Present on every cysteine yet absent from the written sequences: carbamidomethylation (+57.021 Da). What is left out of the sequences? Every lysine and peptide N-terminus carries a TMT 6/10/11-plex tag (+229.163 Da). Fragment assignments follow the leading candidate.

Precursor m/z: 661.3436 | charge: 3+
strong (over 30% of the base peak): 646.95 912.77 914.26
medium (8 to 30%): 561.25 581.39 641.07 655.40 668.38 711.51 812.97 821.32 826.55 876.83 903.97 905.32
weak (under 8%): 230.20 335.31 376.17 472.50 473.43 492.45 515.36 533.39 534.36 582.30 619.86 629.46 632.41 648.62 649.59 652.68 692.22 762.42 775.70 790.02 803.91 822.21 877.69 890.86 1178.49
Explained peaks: y1 +K at 376.17, y3 +GT at 534.36, y8 2+ at 581.39, y10 2+ +ME at 711.51, y11 2+ +E at 775.70, y12 2+ +T at 826.55, b3 +TTE at 561.25, b4 +M at 692.22, b5 +E at 821.32, b9 2+ at 668.38, b12 2+ +LGT at 803.91, a3 at 533.39, precursor-H2O 3+ at 655.40, b5 isotope at 822.21
Proposed peptide: TTEMETIYDLGTK and a sodium ion in place of a proton (+21.982 Da), position not fixed by the fragments
Estimated probability: 90%
Measured neutral mass: 1981.009 Da

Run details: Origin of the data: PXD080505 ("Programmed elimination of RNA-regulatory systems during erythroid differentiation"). Organisms in this study: Homo sapiens and Mus musculus. The study asks how the CTLH (GID) ubiquitin ligase complex, directed by YPEL5, eliminates RNA-regulatory proteins during late erythropoiesis. These runs are the 12 basic reversed-phase fractions of one TMT-multiplexed proteomics experiment on sorted blood reticulocytes, apparently comparing mice deficient in UBE2H or MAEA (CTLH pathway components) with controls. Conditions of this sample: material: sorted blood reticulocytes; method: TMT multiplexed, SPS-MS3 with FAIMS; fraction: BPRP fraction 02. Digestion: trypsin. Fragmented using CID. Expect fragment mass errors of up to 0.5 m/z.